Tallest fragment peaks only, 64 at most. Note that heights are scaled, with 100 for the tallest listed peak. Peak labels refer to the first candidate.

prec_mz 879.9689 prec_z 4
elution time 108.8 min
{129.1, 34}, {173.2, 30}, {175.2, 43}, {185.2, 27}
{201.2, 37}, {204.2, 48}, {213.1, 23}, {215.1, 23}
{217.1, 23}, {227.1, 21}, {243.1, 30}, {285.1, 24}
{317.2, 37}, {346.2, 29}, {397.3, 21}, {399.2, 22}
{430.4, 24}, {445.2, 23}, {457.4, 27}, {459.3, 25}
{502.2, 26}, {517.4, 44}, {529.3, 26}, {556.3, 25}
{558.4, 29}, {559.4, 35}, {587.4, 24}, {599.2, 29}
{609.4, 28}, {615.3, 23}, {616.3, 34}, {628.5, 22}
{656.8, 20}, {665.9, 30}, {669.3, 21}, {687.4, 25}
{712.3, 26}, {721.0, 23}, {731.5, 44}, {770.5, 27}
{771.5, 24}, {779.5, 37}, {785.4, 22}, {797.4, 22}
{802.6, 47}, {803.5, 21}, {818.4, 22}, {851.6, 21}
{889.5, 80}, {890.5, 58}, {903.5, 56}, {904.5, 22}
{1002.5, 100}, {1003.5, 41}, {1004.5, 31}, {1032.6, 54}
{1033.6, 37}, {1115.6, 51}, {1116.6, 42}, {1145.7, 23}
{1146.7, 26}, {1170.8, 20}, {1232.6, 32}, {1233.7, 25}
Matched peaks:
- y2 +GK, 204.2
- y3 +L, 317.2
- y4 +L, 430.4
- y5 +S, 517.4
- y6 +V, 616.3
- y7 +D, 731.5
- y8 +A, 802.6
- y9 +T, 903.5
- y10 +E, 1032.6
- y11 +L, 1145.7
- y12 +S, 1232.6
- b6, 687.4
- b7 +M, 818.4
- b8 +A, 889.5
- b8++, 445.2
- b9 +I, 1002.5
- b10 +L, 1115.6
- b10++, 558.4
- b13++ +TGG, 665.9
- b15++ +QV, 779.5
- y1-H2O, 129.1
- y8-NH3, 785.4
- b6-H2O, 669.3
- y8 M+1, 803.5
- b8 M+1, 890.5
- y9 M+1, 904.5
- b9 M+1, 1003.5
- y10 M+1, 1033.6
- b10 M+1, 1116.6
- y12 M+1, 1233.7
Leading candidate: KAMLQDMAILTGGQVISEEVGLSLETADVSLLGK (99%)
Chemical formula: C152H262N38O52S2 | Calculated mass: 3515.8467 Da | Precursor mass error: -0.1 ppm | Cleavages seen: 18 of 33 | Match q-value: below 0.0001 | Stretches of unproven order: K1-D6, T11-G13, Q14-V15, I16-L22, G33-K34

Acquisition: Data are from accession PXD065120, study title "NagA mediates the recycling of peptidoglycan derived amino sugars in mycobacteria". Sample source (organism): Mycolicibacterium smegmatis. Experimental condition: material: whole cells; medium: Middlebrook 7H9; time: mid-exponential phase (OD600 0.8); genotype: wild type. Protein cleavage by trypsin. Note that the instrument was Orbitrap Fusion. Fragment masses are of low resolution, good to about 0.5 m/z.